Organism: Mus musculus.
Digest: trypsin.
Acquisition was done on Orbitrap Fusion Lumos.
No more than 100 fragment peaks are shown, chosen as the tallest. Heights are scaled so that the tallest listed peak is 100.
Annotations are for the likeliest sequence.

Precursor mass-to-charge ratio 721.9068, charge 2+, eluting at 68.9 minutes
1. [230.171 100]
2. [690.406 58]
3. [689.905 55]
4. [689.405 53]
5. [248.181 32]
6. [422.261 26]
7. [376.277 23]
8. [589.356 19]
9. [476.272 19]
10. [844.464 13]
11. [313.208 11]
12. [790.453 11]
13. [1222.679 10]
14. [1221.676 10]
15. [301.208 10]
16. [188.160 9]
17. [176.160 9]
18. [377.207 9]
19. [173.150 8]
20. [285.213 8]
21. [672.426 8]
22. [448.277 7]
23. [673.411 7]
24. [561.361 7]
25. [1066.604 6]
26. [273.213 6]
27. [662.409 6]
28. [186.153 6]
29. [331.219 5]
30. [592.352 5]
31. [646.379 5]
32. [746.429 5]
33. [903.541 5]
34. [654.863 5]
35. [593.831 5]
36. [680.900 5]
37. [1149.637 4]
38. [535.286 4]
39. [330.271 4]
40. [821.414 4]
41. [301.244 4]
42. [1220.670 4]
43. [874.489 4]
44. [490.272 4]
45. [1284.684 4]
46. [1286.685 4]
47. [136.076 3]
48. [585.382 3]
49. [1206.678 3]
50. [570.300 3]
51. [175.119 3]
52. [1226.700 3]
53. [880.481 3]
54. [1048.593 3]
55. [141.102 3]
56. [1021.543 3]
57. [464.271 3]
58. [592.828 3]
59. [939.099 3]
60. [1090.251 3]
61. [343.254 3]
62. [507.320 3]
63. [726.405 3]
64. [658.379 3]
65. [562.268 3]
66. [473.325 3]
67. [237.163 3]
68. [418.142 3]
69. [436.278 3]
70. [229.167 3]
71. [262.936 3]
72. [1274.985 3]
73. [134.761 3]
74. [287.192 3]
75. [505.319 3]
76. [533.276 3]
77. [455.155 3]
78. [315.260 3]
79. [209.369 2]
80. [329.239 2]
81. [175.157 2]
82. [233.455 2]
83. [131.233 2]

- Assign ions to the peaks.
  136.076 immonium Y, 230.171 whole tag, 376.277 y1, 377.207 b1, 476.272 b2-CH4SO, 505.319 y2, 589.356 b3-CH4SO, 592.352 y3, 689.405 y4, 689.905 p-CH4SO²⁺, 690.406 b4-CH4SO, 790.453 y5, 874.489 b6-CH4SO, 903.541 y6, 1048.593 y7-H2O, 1066.604 y7

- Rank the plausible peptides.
  #1 (tmt)-M(ox)YLTPSEK(tmt)	0.99

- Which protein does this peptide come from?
  Cytoplasmic FMR1-interacting protein 1 (Cyfip1, Q7TMB8), residues 253 to 260; number of other genes with the same peptide: 1.

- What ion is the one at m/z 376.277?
  m/z 376.277 represents y1, namely the last residue (K), charge 1+.